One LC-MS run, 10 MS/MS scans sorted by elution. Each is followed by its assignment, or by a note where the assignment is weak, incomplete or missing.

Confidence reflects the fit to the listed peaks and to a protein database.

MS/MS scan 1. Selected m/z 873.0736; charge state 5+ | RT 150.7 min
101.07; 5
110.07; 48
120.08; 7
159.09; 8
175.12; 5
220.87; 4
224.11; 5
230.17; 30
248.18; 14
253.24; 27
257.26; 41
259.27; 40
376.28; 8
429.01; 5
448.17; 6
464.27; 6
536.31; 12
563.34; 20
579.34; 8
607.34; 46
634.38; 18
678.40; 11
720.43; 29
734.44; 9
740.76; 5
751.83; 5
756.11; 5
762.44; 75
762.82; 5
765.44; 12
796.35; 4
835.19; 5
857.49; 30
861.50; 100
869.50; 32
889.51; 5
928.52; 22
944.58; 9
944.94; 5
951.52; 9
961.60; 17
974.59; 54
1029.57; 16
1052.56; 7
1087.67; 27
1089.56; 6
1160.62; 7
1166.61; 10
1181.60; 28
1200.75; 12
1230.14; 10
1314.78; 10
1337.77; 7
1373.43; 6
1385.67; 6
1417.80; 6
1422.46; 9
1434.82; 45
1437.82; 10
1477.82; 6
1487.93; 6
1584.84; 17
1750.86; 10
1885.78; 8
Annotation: {"immonium Q": 101.07, "immonium H": 110.07, "immonium F": 120.08, "intact tag": 230.17, "y1": 376.28, "b2": 464.27, "y2": 536.31, "b3": 563.34, "y3": 607.34, "b4": 634.38, "y4": 720.43, "a5": 734.44, "b5": 762.44, "y5": 857.49, "b6": 861.50, "int(PGEIK(tmt)N(deam))": 869.50, "y6": 928.52, "b7": 974.59, "y7": 1029.57, "b8": 1087.67, "b9": 1200.75, "b11-NH3": 1434.82}
First choice: (tmt)-SFVAQVIILNHPGEIK(tmt)N(deam)GYAPVLDC(cam)HTAHIAC(cam)K(tmt)
Chance of being right: 0.85
Also possible: something unlisted (confidence 0.15)
Explained intensity: 60% | From protein: Elongation factor 1-alpha (EF1-alpha, Q6BD10) | Position in protein: 339-371 | Order not fixed by the main ion series: S1-F2, N10-H26

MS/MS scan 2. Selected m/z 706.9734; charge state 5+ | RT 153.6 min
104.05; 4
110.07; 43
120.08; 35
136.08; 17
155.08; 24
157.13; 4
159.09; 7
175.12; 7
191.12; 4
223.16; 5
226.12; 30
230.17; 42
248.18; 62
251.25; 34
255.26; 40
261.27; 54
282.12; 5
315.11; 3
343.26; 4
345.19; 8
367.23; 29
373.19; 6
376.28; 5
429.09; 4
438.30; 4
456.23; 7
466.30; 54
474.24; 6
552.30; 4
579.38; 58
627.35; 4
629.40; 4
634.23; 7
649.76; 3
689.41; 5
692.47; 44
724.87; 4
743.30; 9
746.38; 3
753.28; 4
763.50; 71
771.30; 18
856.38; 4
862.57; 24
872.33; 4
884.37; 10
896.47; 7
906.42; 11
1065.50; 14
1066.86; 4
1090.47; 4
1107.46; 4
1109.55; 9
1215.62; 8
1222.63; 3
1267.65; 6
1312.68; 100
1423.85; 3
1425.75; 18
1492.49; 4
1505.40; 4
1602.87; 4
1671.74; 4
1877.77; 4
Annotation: {"immonium M": 104.05, "immonium H": 110.07, "immonium F": 120.08, "immonium Y": 136.08, "int(PG)": 155.08, "int(PGA)": 226.12, "intact tag": 230.17, "int(PGC(cam))": 315.11, "b1": 367.23, "int(PGAF)": 373.19, "y1": 376.28, "a2": 438.30, "b2": 466.30, "int(PGAFT)": 474.24, "b3": 579.38, "int(PGC(cam)SMT)": 634.23, "b4": 692.47, "b5": 763.50, "b6": 862.57, "y5": 896.47, "y8": 1215.62, "y9": 1312.68, "y10": 1425.75}
First choice: (tmt)-HVILAVPGAFTPGC(cam)SMTHLPGYVSNFD(cam)K(tmt)
Chance of being right: 0.35
Also possible: something unlisted (confidence 0.65)

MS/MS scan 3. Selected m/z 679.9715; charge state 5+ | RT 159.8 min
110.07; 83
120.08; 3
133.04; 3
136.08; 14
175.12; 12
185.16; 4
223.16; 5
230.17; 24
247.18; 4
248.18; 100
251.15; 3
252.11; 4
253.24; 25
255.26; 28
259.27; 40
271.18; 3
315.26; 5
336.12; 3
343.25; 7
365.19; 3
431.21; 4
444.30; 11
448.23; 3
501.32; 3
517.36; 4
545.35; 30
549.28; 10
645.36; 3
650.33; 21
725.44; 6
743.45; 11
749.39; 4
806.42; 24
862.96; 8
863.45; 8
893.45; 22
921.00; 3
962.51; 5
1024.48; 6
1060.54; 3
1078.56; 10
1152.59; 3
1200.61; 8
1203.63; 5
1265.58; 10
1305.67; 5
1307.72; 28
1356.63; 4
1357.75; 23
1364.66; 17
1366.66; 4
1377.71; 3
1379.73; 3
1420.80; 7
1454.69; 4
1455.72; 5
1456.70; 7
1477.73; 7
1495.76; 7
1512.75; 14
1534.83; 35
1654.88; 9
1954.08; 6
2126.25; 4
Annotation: {"immonium H": 110.07, "immonium C(cam)": 133.04, "immonium Y": 136.08, "y1": 175.12, "intact tag": 230.17, "y2-NH3": 271.18, "a1": 315.26, "int(YGD)": 336.12, "b1": 343.25, "int(LNH)": 365.19, "y3-NH3": 431.21, "y3": 448.23, "y4": 549.28, "y5": 650.33, "y6": 749.39, "y7": 806.42, "y8": 893.45, "y9": 1024.48}
First choice: (tmt)-LK(tmt)LSTPSYGDLNHLVSSTMSGVTTC(cam)LR
Chance of being right: 0.90
Also possible: none close
Explained intensity: 32% | From protein: Tubulin beta chain (MGAL_10B026254, A0A8B6DKT5) | Position in protein: 215-241 | Peptide ends: one end was not made by the enzyme | Order not fixed by the main ion series: K2-T18, C25-L26

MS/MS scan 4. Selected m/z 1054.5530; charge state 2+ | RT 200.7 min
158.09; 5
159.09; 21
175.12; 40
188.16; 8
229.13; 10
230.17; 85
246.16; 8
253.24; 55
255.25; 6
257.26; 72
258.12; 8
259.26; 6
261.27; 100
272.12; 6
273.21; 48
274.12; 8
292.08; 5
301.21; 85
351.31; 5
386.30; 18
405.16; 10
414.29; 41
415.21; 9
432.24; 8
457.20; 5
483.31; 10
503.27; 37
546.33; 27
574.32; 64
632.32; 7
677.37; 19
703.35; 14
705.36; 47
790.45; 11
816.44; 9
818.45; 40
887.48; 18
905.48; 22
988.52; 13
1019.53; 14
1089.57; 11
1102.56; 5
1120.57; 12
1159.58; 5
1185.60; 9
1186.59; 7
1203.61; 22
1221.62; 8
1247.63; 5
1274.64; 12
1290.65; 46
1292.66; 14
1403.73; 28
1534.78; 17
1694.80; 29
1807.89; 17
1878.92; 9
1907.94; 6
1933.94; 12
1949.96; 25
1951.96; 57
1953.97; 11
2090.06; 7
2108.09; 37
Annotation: {"y1-NH3": 158.09, "immonium W": 159.09, "y1": 175.12, "y2-NH3": 229.13, "intact tag": 230.17, "y2": 246.16, "int(AW)": 258.12, "int(AEA)": 272.12, "a1": 273.21, "int(LC(cam))": 274.12, "int(C(cam)M)": 292.08, "b1": 301.21, "a2": 386.30, "int(LC(cam)M)": 405.16, "b2": 414.29, "y3-NH3": 415.21, "y3": 432.24, "y4": 503.27, "a3": 546.33, "b3": 574.32, "y5": 632.32, "a4": 677.37, "y6": 703.35, "b4": 705.36, "a5": 790.45, "y7": 816.44, "b5": 818.45, "y8": 887.48, "b6": 905.48, "y9": 988.52, "b7": 1019.53, "y10": 1089.57, "b8-H2O": 1102.56, "b8": 1120.57, "y11-H2O": 1185.60, "y11-NH3": 1186.59, "y11": 1203.61, "b9": 1221.62, "b10-H2O": 1274.64, "y12": 1290.65, "b10": 1292.66, "y13": 1403.73, "y14": 1534.78, "y15": 1694.80, "y16": 1807.89, "p": 2108.09}
First choice: (tmt)-ALC(cam)MLSNTTAIAEAWAR
Chance of being right: 0.90
Also possible: none close
Explained intensity: 72% | Order not fixed by the main ion series: none

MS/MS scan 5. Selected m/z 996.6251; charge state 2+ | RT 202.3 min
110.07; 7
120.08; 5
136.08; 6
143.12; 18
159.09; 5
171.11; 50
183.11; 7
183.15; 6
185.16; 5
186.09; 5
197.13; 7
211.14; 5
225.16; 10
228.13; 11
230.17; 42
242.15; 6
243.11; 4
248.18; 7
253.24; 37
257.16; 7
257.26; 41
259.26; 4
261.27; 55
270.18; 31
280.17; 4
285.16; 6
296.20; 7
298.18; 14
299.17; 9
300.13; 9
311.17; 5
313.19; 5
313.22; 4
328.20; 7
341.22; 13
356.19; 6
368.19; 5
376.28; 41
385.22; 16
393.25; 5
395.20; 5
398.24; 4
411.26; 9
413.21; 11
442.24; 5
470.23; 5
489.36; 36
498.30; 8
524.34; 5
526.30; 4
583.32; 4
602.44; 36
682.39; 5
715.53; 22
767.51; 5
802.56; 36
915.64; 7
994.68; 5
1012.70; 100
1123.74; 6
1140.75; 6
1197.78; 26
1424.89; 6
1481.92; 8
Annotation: {"a2": 143.12, "b2": 171.11, "int(PL-CO)": 183.15, "int(GQ)": 186.09, "int(PL)": 211.14, "int(GGI)": 228.13, "intact tag": 230.17, "int(LGA)": 242.15, "int(GAGG)": 243.11, "b3": 270.18, "int(PLS-H2O)": 280.17, "int(GGGI)": 285.16, "int(PLS)": 298.18, "int(IGQ)": 299.17, "int(AVLG)": 341.22, "int(GIGQ)": 356.19, "y1": 376.28, "int(PLSL)": 411.26, "y2": 489.36, "int(PLSLL)": 524.34, "y3": 602.44, "b9": 682.39, "y4": 715.53, "y5": 802.56, "y6": 915.64, "y7-H2O": 994.68, "y7": 1012.70, "y8-NH3": 1123.74, "y8": 1140.75, "y9": 1197.78, "y12": 1424.89, "y13": 1481.92}
First choice: VAVLGAGGGIGQPLSLLLK(tmt)
Chance of being right: 0.99
Also possible: none close
Explained intensity: 65% | From protein: Malate dehydrogenase (MGAL_10B042068, A0A8B6C2Y2) | Position in protein: 31-49 | Order not fixed by the main ion series: V1-A2, L4-A6

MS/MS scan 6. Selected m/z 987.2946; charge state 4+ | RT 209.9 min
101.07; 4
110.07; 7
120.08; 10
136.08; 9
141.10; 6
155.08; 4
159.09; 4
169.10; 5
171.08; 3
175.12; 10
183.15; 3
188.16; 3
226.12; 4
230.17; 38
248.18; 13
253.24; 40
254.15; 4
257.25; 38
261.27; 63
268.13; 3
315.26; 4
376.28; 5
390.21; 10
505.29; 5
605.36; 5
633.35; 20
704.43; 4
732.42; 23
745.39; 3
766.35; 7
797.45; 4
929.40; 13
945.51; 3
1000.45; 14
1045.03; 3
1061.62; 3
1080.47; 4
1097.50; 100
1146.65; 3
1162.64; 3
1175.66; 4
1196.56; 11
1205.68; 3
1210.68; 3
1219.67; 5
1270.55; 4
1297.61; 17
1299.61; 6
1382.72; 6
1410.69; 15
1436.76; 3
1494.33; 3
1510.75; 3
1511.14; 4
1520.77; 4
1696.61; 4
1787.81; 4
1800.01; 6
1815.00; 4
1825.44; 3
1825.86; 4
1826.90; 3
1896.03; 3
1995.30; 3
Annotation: {"immonium Q": 101.07, "immonium F": 120.08, "immonium Y": 136.08, "y1": 175.12, "intact tag": 230.17, "y3": 390.21, "y6": 766.35, "y7": 929.40, "y8": 1000.45, "b13(2+)": 1061.62, "y9-NH3": 1080.47, "y9": 1097.50, "b15(2+)": 1175.66, "y10": 1196.56, "b16-NH3(2+)": 1210.68, "b7": 1219.67, "y11": 1297.61, "b8": 1382.72, "y12": 1410.69}
First choice: (tmt)-MK(tmt)ETAEAYLGK(tmt)LVNNSVITVPAYFNDSQR
Chance of being right: 0.90
Also possible: none close
Explained intensity: 45% | Order not fixed by the main ion series: M1-A7, L9-V13, S16-V17, F24-D26, S27-Q28

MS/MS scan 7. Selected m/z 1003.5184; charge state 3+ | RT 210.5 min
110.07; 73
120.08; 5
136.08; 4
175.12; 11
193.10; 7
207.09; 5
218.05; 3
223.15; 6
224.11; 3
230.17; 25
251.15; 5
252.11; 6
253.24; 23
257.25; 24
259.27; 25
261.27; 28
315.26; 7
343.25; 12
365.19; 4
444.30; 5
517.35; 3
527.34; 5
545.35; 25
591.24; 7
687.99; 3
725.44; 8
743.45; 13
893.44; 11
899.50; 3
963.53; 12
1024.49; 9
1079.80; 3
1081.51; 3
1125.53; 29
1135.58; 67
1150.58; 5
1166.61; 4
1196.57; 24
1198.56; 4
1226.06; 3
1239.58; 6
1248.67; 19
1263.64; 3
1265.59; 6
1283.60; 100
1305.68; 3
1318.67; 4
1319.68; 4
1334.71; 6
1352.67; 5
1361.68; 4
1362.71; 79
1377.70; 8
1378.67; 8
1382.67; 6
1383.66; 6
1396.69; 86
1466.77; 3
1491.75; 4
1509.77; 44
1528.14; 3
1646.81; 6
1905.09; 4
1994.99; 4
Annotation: {"immonium H": 110.07, "immonium Y": 136.08, "y1": 175.12, "int(HL-CO)": 223.15, "int(NH-CO)": 224.11, "intact tag": 230.17, "int(HL)": 251.15, "int(NH)": 252.11, "a1": 315.26, "b1": 343.25, "int(LNH)": 365.19, "b2": 444.30, "a3": 517.35, "b3-H2O": 527.34, "b3": 545.35, "int(PTYGD(cam))": 591.24, "b5-H2O": 725.44, "b5": 743.45, "y8": 893.44, "b7": 963.53, "y9": 1024.49, "y10": 1125.53, "b8": 1135.58, "y11": 1196.57, "b9": 1248.67, "y12-H2O": 1265.59, "y12": 1283.60, "a10": 1334.71, "b10": 1362.71, "y13-H2O": 1378.67, "y13": 1396.69, "y14-H2O": 1491.75, "y14": 1509.77, "y15": 1646.81}
First choice: (tmt)-LTTPTYGD(cam)LNHLISATMSGVTTC(cam)LR
Chance of being right: 0.75
Also possible: something unlisted (confidence 0.25)

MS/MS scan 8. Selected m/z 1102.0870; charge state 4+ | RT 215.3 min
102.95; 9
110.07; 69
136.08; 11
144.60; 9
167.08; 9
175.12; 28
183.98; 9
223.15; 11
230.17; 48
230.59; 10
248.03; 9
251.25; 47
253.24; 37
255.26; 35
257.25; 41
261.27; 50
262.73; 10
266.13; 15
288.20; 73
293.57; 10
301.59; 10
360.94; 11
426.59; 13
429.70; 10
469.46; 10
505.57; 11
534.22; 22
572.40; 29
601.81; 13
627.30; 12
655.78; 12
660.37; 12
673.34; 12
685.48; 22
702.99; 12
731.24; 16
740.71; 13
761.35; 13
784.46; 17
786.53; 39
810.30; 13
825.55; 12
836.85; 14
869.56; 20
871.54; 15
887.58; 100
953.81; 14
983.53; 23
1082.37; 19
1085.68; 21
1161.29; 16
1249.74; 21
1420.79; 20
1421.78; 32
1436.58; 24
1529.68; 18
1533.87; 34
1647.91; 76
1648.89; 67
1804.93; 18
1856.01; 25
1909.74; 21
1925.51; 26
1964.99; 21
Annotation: {"immonium H": 110.07, "immonium Y": 136.08, "y2(2+)": 144.60, "y1": 175.12, "intact tag": 230.17, "y2": 288.20, "int(PTYGD)": 534.22, "b3": 572.40, "b4": 685.48, "b5": 786.53, "b6-H2O": 869.56, "b6": 887.58, "y9": 983.53, "b8": 1085.68, "b11": 1420.79, "b12": 1533.87, "b13": 1647.91}
First choice: TLK(tmt)LTTPTYGDLNHLISATMSGVTTC(cam)LRFPGQLNADLR
Chance of being right: 0.90
Also possible: none close
Explained intensity: 42% | From protein: Tubulin beta chain (MGAL_10B069054, A0A8B6BWE2) | Position in protein: 214-251 | Order not fixed by the main ion series: T1-K3, P7-T8, Y9-D11, H14-F29, P30-D36

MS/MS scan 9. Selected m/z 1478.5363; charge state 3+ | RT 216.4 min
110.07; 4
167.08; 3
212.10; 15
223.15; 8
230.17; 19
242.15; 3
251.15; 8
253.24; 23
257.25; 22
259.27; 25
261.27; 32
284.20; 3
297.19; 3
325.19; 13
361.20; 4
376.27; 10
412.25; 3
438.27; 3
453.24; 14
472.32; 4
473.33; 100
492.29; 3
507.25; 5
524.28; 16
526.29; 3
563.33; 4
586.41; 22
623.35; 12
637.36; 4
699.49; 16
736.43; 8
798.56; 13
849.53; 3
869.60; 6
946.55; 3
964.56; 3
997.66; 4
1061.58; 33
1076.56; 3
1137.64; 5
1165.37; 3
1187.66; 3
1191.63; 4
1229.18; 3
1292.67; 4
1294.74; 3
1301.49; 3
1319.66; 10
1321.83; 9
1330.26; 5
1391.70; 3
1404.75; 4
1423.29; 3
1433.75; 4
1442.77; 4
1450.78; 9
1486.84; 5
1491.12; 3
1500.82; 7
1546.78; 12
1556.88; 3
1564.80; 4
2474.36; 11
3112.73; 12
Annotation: {"immonium H": 110.07, "int(PN)": 212.10, "a2": 223.15, "intact tag": 230.17, "int(LQ)": 242.15, "b2": 251.15, "int(AVL)": 284.20, "int(LPN)": 325.19, "b3-H2O": 361.20, "y1": 376.27, "int(IQAV)": 412.25, "int(LPNI)": 438.27, "int(PNIQ)": 453.24, "y2": 473.33, "b4": 492.29, "int(PNIQA)": 524.28, "b5": 563.33, "y3": 586.41, "int(PNIQAV)": 623.35, "y4": 699.49, "y5": 798.56, "y6": 869.60, "b8": 946.55, "y7": 997.66, "b9": 1061.58, "b18(2+)": 1137.64, "b20-NH3(2+)": 1229.18, "b11": 1319.66, "y10": 1321.83, "b13": 1546.78, "b27(2+)": 1556.88, "b20": 2474.36, "b27": 3112.73}
First choice: HLQLAIRNDEELNK(tmt)LLSGVTIAQGGVLPNIQAVLLPK(tmt)
Chance of being right: 0.99
Also possible: none close
Explained intensity: 65% | Order not fixed by the main ion series: H1-L2, Q3-L4, I6-N8, L12-N13, K14-G18, V19-T20, I21-L27, P28-I30

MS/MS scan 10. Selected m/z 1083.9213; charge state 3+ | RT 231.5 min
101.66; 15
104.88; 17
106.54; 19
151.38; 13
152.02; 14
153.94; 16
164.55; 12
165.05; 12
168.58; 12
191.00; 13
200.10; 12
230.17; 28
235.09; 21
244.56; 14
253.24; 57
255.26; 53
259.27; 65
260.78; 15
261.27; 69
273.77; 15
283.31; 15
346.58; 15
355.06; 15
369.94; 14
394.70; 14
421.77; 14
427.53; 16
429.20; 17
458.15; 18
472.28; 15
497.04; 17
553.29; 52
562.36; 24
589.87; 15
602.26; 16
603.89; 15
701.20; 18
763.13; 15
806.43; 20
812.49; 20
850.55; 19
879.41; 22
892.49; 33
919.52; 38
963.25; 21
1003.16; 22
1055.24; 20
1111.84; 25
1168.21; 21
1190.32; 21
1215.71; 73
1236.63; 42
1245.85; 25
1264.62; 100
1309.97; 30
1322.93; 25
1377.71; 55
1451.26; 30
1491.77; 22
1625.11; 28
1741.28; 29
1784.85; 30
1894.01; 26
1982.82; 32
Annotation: {"intact tag": 230.17, "b2": 553.29, "y2": 562.36, "b5": 806.43, "y5": 892.49, "b6": 919.52, "y8": 1215.71, "b19-NH3(2+)": 1236.63, "b9": 1264.62, "b10": 1377.71}
First choice: (tmt)-H(cam)EPVGIC(cam)GQIIPWNFPLLMQAWK(tmt)
Chance of being right: 0.35
Also possible: something unlisted (confidence 0.65)

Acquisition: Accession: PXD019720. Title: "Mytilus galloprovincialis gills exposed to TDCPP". Source organism: Mytilus galloprovincialis. Recorded for this sample: run type: fraction series; material: gills; mixed conditions: control, solvent control (acetone) and TDCPP 10 µg/L at 7 and 28 days; extract: high pH reversed-phase peptide fraction; fraction: fraction 8. The sample was digested using trypsin. Mass spectrometer used: LTQ Orbitrap Elite.